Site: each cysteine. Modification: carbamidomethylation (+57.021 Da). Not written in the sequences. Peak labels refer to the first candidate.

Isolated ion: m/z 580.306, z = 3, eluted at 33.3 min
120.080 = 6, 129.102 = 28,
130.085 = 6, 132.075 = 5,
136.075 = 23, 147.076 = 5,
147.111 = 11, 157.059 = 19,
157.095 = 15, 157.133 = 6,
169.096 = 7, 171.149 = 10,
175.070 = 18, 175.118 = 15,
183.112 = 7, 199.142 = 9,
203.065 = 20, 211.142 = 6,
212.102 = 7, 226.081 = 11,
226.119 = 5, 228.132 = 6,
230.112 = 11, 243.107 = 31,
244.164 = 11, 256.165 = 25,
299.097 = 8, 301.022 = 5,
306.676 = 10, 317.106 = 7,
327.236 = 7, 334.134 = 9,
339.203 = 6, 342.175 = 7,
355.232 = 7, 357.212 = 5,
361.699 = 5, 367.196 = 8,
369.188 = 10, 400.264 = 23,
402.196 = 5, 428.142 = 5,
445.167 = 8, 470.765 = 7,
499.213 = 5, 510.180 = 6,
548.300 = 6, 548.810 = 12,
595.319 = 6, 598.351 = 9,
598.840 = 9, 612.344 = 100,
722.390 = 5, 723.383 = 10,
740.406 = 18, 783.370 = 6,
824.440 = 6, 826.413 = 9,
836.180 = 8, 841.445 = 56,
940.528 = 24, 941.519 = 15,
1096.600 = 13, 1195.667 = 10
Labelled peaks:
  147.111 y1 +K
  244.164 y2 +P
  400.264 y3 +R
  612.344 y5 +PD
  306.676 y5++
  740.406 y6 +Q
  841.445 y7 +T
  940.528 y8 +V
  470.765 y8++
  1096.600 y10 +GV
  548.810 y10++
  1195.667 y11 +V
  598.351 y11++
  203.065 b2 +SD
  317.106 b3 +N
  445.167 b4 +Q
  129.102 y1-H2O
  130.085 y1-NH3
  595.319 y5-NH3
  722.390 y6-H2O
  723.383 y6-NH3
  361.699 y6-H2O++
  824.440 y7-NH3
  299.097 b3-H2O
  428.142 b4-NH3
  175.070 a2
  157.095 VG internal
  171.149 VV-CO internal
  199.142 VV internal
  212.102 TQ-H2O internal
  226.119 QP internal
  228.132 QV internal
  230.112 TQ internal
  243.107 NQ internal
  256.165 VVG internal
  342.175 NQV internal
  355.232 VVGV internal
  357.212 GVVT internal
  369.188 PDR internal
Best candidate: SDNQVVGVVTQPDRPK - very strong
Formula: C73H123N23O26
Share of listed intensity explained: 73%
Cleavages seen: 12 of 15
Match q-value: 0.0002
Taxon: Nitrospira moscoviensis
Measured neutral mass: 1737.896 Da
Residues the ladder does not order: S1-D2, G7-V8, P12-D13

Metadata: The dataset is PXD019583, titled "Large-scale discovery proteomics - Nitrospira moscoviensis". The sample was sourced from Nitrospira moscoviensis. Sample conditions: run type: fraction series; strain: M-1; genome: NZ_CP011801.1; material: cells; medium: NOB mineral salts medium with nitrite; setting: membrane bioreactor, steady state; extract: soluble protein fraction, high pH reversed-phase fractionated; fraction: high pH fraction 3. The proteins were cleaved with trypsin. Acquisition instrument: Q Exactive.